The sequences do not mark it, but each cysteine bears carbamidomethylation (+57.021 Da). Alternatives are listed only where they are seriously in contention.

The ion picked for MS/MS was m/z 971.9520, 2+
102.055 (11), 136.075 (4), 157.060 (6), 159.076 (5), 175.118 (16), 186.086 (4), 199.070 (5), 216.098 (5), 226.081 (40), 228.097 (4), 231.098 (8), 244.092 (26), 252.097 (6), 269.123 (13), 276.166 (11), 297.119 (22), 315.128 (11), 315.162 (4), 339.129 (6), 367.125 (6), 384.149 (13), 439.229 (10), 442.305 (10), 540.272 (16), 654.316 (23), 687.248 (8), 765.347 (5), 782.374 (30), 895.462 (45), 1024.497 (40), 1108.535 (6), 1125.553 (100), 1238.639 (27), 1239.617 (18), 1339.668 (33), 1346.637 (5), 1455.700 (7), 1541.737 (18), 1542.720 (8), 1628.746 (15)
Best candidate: ENASSDTLTELQNTYTR
Estimated probability: 99%
Formula: C79H127N23O34; Precursor error: -1.1 ppm; Bond coverage: 14 of 16; Measured neutral mass: 1941.889 Da; Order taken from the database: E1-N2, S5-D6
Labelled peaks:
| m/z | ion |
|---|---|
| 175.118 | y1 |
| 276.166 | y2 |
| 439.229 | y3 |
| 540.272 | y4 |
| 654.316 | y5 |
| 782.374 | y6 |
| 895.462 | y7 |
| 1024.497 | y8 |
| 1125.553 | y9 |
| 1238.639 | y10 |
| 1339.668 | y11 |
| 1541.737 | y13 |
| 1628.746 | y14 |
| 244.092 | b2 |
| 315.128 | b3 |
| 765.347 | y6-NH3 |
| 1108.535 | y9-NH3 |
| 226.081 | b2-H2O |
| 297.119 | b3-H2O |
| 384.149 | b4-H2O |
| 687.248 | b7-H2O |
| 102.055 | a1 |
| 216.098 | a2 |
| 159.076 | internal AS |
| 186.086 | internal NA |
| 231.098 | internal TE |
| 136.075 | imm Y |

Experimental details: Sample conditions: material: cell pellet. Peptides were produced with trypsin as the protease. Measurements were performed with Q Exactive as the instrument.